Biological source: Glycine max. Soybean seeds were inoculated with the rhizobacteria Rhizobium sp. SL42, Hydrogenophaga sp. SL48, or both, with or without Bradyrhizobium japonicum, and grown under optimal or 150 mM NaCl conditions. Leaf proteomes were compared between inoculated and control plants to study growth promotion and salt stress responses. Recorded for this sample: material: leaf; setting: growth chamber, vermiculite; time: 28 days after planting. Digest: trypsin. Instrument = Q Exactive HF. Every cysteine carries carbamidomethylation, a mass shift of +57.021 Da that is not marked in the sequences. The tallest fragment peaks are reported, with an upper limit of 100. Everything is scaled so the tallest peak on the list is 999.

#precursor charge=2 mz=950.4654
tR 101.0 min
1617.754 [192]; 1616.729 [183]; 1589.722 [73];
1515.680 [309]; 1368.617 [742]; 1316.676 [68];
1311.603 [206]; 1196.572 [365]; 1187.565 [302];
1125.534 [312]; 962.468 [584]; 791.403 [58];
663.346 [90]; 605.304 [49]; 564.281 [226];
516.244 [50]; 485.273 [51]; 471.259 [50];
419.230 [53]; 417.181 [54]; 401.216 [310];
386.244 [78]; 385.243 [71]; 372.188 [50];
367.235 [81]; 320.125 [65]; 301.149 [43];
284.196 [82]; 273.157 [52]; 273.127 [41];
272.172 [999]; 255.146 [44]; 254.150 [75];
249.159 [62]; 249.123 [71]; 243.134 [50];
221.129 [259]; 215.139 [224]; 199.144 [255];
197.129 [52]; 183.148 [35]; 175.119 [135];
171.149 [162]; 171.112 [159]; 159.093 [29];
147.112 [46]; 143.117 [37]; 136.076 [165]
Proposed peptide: IGITFGDAYGNQVYEPR
Probability correct: 0.99
Modified residues: none; Chemical formula: C86H126N22O27; Monoisotopic mass: 1898.9163 Da; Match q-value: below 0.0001; Protein: Embryo-specific protein ATS3B (LOC100499779, C6SWF6); Protein positions: 68-84; Organism: Glycine max
Matched peaks: 136.076 = imm Y | 143.117 = a2 | 171.112 = b2 | 175.119 = y1 | 197.129 = internal IT-H2O | 215.139 = internal IT | 221.129 = internal TF-CO | 249.123 = internal TF | 255.146 = y2-NH3 | 272.172 = y2 | 284.196 = b3 | 320.125 = internal FGD | 367.235 = b4-H2O | 385.243 = b4 | 401.216 = y3 | 419.230 = internal GITF | 564.281 = y4 | 663.346 = y5 | 791.403 = y6 | 962.468 = y8 | 1125.534 = y9 | 1196.572 = y10 | 1311.603 = y11 | 1368.617 = y12 | 1515.680 = y13 | 1616.729 = y14